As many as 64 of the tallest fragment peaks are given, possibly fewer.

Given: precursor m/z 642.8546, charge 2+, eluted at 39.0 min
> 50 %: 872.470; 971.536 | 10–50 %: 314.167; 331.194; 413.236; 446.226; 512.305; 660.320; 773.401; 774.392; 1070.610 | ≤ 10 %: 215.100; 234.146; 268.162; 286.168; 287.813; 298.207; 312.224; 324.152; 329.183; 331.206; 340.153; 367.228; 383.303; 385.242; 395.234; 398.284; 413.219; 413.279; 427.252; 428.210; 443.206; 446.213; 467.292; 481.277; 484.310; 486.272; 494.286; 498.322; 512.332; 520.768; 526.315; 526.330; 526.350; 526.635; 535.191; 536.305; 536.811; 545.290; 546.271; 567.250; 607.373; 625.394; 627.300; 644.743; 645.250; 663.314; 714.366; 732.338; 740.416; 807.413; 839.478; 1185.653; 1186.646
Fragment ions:
- 215.100: b2
- 234.146: y2
- 314.167: b3
- 331.194: y3
- 385.242: a4
- 395.234: b4-H2O
- 413.236: b4
- 427.252: internal-VVLD
- 428.210: y4-H2O
- 446.226: y4
- 484.310: a5
- 486.272: y9++
- 512.305: b5
- 545.290: y5
- 607.373: b6-H2O
- 625.394: b6
- 660.320: y6
- 740.416: b7
- 773.401: y7
- 839.478: b8
- 872.470: y8
- 971.536: y9
- 1070.610: y10
- 1185.653: y11
Candidates:
1) VDVVVLDVDPSK: near certain
Calculated monoisotopic mass: 1283.6973 Da; Error: -2.0 ppm; Intensity explained: 80%; Bond coverage: 10 of 11; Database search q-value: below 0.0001; Source protein: 30S ribosomal protein S1 (CCNA_03702, A0A0H3CCW5); Organism: Caulobacter vibrioides; Measured neutral mass: 1283.695 Da; Specificity: one end was not made by the enzyme; Stretches of unproven order: S11-K12

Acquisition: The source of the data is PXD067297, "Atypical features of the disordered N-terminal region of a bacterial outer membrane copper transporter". The sample was prepared from Caulobacter vibrioides NA1000. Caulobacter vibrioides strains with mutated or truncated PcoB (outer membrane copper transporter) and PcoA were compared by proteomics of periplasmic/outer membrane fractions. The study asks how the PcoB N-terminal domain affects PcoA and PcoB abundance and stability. Recorded for this sample: strain: NA1000; medium: PYE. For digestion, trypsin was used. MS instrument: timsTOF Pro.